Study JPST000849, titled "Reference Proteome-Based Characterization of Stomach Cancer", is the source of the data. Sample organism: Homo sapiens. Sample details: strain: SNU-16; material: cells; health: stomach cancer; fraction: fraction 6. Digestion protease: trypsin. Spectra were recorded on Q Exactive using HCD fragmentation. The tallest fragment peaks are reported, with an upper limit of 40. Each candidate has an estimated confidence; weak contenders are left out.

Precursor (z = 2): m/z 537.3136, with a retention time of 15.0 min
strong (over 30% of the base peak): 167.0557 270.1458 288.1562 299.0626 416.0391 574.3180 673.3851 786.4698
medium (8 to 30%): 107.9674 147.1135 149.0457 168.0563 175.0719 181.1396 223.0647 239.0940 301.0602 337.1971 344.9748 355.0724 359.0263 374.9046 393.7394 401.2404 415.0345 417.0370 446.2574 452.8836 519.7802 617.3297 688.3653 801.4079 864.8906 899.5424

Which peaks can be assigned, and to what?
181.1396 = y1 +R[Label:13C(6)], 446.2574 = y3 +HQ, 574.3180 = y4 +Q, 673.3851 = y5 +V, 337.1971 = y5 2+, 786.4698 = y6 +L, 393.7394 = y6 2+, 175.0719 = b2 +SS, 288.1562 = b3 +I, 401.2404 = b4 +L, 270.1458 = b3-H2O

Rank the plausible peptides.
1. SSILVQHQR[Label:13C(6)] | almost certain, 99%